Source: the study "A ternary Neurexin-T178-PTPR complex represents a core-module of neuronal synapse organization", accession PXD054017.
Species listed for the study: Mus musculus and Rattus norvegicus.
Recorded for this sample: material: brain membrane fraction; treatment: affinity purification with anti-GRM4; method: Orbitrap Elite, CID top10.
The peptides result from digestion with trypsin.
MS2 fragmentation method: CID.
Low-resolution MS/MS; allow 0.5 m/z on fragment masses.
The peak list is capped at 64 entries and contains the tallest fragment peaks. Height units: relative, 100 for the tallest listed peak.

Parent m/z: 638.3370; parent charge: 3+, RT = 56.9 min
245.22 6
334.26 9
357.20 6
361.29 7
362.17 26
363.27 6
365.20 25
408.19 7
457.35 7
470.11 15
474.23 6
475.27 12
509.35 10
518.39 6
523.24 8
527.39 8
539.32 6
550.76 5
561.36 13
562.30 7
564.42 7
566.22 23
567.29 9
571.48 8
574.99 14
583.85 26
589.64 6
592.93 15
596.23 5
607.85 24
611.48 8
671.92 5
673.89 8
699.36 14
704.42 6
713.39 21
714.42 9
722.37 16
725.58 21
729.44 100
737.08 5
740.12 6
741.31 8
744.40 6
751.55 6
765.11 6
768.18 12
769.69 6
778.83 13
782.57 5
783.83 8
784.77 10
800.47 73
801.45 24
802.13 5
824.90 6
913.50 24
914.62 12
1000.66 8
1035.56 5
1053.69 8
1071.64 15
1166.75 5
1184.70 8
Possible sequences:
1) DIQLTQSPSTLPASLGER - 99%
Monoisotopic mass: 1911.9902 Da
Error: -0.5 ppm
Backbone bonds with an ion: 10 of 17
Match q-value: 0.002
Observed mass: 1911.989 Da
Cleavage: one end was not made by the enzyme
Fragment matches:
- y7, 729.44
- b11-H2O 2+, 583.85
- y7 2+, 365.20
- y12 2+, 607.85
- y14-H2O 2+, 713.39
- y14 2+, 722.37
- b10, 1071.64
- b11 2+, 592.93
- b6, 699.36
- y5, 561.36
- y15 2+, 778.83
- b15-H2O 2+, 768.18
- b11, 1184.70
- b10-H2O 2+, 527.39
- b5, 571.48
- y3, 361.29
- y4-NH3, 457.35
- y11 2+, 564.42
- b3, 357.20
- y4, 474.23
- y13 2+, 671.92